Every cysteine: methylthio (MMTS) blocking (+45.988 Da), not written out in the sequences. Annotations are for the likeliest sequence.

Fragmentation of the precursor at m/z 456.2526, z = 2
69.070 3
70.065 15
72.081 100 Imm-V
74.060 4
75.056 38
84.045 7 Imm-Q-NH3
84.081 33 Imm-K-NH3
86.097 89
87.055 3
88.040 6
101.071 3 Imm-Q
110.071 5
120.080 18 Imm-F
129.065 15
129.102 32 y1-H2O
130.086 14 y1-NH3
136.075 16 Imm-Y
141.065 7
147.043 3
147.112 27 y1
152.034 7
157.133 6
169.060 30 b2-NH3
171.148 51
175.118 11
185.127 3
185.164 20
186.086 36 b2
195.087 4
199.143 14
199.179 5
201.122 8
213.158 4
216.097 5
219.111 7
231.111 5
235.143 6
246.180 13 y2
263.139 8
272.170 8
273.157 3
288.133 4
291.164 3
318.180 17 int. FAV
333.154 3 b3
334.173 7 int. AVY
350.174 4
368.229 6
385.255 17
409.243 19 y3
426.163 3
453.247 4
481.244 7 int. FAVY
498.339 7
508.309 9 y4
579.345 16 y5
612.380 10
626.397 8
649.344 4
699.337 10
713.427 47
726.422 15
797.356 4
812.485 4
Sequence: GQFAVYVK
Reliability: firm
Modified residues: none
Molecular formula: C44H66N10O11
Mass error: -0.7 ppm
Matched intensity: 44%
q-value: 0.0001
Protein match: Importin subunit beta-3 (PSE1, P32337)
Species: Saccharomyces cerevisiae
Observed mass: 910.491 Da
Looks chimeric with: VVTNLPIR/2 at m/z 456.29, with y1 175.118; b2 199.143; y3 385.255; y4 498.339; y5 612.380; y6 713.427

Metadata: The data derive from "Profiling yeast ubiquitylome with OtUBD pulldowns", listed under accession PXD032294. The sample was prepared from Saccharomyces cerevisiae. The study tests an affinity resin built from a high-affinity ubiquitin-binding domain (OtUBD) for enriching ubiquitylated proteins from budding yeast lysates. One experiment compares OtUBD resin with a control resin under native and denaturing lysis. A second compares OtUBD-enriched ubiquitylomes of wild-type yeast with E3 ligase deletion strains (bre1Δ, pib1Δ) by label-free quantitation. The sample: material: whole cell lysate, affinity pulldown eluate; medium: YPD; time: mid-exponential phase. Digested with trypsin. The peptides were measured on Q Exactive.